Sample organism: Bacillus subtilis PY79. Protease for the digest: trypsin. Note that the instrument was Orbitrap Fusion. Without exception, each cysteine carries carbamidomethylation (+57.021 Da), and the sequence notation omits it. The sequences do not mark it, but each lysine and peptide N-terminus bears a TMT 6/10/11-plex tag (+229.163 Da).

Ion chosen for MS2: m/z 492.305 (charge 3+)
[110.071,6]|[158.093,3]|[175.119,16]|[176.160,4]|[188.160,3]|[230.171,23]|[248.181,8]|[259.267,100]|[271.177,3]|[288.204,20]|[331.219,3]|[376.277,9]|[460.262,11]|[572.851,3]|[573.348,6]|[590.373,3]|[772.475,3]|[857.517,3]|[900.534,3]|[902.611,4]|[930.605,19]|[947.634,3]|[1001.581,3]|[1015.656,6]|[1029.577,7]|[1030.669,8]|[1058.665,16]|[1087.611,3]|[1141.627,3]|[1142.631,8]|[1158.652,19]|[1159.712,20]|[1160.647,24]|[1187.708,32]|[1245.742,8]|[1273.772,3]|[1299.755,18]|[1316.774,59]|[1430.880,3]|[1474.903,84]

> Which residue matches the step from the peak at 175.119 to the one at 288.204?
Peak-to-peak difference 113.085; matches leucine or isoleucine (L/I), residue mass 113.084.

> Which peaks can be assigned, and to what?
175.119: y1 +R; 288.204: y2 +L; 1015.656: y6; 572.851: y7++ +E; 331.219: b1 +T; 460.262: b2 +E; 573.348: b3 +I; 930.605: b4 +K; 1058.665: b5 +Q; 1187.708: b6 +E; 158.093: y1-NH3; 271.177: y2-NH3; 902.611: a4; 1030.669: a5; 1159.712: a6; 1474.903: prec; 230.171: cleaved tag

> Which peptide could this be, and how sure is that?
TEIKQELR
Estimated probability: 99%

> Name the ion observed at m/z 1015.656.
The signal at m/z 1015.656 corresponds to y6, namely the last 6 residues (IKQELR), charge 1+.